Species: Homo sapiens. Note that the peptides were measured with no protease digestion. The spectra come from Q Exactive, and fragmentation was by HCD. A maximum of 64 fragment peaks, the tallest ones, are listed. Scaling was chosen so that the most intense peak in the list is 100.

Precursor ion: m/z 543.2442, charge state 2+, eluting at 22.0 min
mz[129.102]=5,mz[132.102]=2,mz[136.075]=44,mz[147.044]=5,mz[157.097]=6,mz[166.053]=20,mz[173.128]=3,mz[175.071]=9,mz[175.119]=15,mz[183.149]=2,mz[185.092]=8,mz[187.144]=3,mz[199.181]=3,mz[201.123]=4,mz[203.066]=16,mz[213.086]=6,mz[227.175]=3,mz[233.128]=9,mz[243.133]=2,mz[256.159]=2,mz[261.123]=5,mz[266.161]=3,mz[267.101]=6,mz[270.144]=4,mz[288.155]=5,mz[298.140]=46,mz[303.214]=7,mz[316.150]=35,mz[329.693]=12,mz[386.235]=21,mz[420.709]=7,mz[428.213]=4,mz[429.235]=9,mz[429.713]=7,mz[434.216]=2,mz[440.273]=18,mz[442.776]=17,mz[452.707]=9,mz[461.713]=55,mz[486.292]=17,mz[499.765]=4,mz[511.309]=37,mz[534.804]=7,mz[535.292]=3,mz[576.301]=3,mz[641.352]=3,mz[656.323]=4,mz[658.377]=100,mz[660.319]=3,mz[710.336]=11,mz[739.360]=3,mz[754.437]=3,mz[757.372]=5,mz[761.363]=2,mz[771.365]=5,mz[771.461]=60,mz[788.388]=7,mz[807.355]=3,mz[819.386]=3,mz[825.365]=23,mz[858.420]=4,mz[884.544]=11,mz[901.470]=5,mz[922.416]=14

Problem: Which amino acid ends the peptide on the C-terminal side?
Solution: Methionine [M].

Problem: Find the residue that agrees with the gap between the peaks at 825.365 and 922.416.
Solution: Measured gap 97.051 versus residue mass 97.053: a match to proline (P).

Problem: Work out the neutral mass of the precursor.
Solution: 1084.474 Da. Working: subtract the proton mass 1.00728 from the m/z, then multiply by 2.

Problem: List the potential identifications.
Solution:
#1 YPDSKDLTM(ox) (high, 99%)

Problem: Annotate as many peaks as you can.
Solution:
136.075 imm Y
166.053 y(1)
233.128 a(2)
261.123 b(2)
267.101 y(2)
428.213 internal-PDSK
429.713 y(8)-CH4SO++
452.707 y(8)-H2O++
461.713 y(8)++
656.323 internal-PDSKDL
710.336 y(6)
761.363 y(7)-CH4SO
807.355 y(7)-H2O
819.386 b(7)
825.365 y(7)
858.420 y(8)-CH4SO
922.416 y(8)

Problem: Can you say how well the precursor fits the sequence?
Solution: By calculation the m/z is 543.2446, which means an error of -0.8 ppm.